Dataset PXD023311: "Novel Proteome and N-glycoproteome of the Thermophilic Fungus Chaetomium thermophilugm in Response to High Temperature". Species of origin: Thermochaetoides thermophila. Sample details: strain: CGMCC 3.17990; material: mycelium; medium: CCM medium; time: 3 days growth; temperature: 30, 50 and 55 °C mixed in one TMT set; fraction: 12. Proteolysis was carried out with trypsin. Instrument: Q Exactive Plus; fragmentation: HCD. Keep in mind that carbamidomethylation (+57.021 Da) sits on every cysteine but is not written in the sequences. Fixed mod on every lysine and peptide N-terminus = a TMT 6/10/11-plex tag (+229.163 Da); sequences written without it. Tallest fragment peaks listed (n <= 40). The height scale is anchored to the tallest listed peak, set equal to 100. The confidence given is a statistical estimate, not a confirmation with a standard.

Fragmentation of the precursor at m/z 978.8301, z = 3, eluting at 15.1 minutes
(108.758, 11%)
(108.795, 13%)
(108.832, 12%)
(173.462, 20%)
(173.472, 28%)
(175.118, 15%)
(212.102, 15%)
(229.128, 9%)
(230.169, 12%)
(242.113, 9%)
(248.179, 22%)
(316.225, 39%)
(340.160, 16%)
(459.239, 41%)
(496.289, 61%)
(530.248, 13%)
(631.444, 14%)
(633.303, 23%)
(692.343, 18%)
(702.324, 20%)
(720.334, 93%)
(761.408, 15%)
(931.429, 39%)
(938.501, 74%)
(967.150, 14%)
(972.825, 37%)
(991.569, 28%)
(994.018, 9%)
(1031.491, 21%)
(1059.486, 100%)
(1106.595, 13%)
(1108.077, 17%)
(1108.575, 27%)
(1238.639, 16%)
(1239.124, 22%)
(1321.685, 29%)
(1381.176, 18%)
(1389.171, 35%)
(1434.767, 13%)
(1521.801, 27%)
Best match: GGDSSSPNQPGSISLSQDASSDVKR
Match probability: 99%
Chemical formula: C114[13C]8H202N34[15N]2O47 | Mass error: -1.6 ppm | Cleavages seen: 12 of 24 | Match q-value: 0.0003 | Stretches of unproven order: G1-D3, P7-N8, P10-I13, S16-Q17, A19-D22, V23-K24
What each peak is: 175.12 = y1; 212.10 = internal-PN; 230.17 = tag ion; 242.11 = internal-PGS; 316.23 = y3 2+; 340.16 = internal-PNQ; 459.24 = b3; 496.29 = y7 2+; 631.44 = y3; 633.30 = b5; 692.34 = a6; 702.32 = b6-H2O; 720.33 = b6; 761.41 = y12 2+; 931.43 = b8; 938.50 = y16 2+; 972.83 = prec-H2O 3+; 991.57 = y7; 994.02 = y17-NH3 2+; 1031.49 = a9; 1059.49 = b9; 1106.60 = y8; 1108.08 = y19 2+; 1108.58 = y19 2+ iso1; 1321.69 = y10; 1434.77 = y11; 1521.80 = y12